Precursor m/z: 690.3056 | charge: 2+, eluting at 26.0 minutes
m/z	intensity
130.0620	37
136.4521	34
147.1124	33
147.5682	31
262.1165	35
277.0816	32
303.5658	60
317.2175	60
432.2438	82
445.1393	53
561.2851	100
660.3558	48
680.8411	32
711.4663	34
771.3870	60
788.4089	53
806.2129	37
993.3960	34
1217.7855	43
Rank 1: EGEM(+15.99)EQVEN(+0.98)GLK [0.99]
Mods: oxidation on M4 and deamidation on N9
Elemental formula: C55H90N14O25S
Precursor mass error: +3.2 ppm
Explained intensity: 54%
Bond coverage: 6 of 11
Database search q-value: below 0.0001
Protein match: Plasma serine protease inhibitor (SERPINA5, Q9N2I2)
Protein positions: 268-279
Taxon: Bos taurus
Precursor neutral mass: 1378.597 Da
Residues whose order the peaks leave open: E1-E5, G10-L11
Assignments:
y1: 147.1124
y3: 317.2175
y4: 432.2438
b4-H2O: 445.1393
y5: 561.2851
y6: 660.3558
y7-NH3: 771.3870
y7: 788.4089

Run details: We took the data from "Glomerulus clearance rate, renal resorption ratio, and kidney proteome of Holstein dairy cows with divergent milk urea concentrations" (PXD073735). Organism of origin: Bos taurus. Recorded for this sample: strain: German Holstein; material: kidney cortex and medulla; medium: total mixed ration, 15% crude protein. The enzyme used for digestion was trypsin. Measured on Q Exactive HF.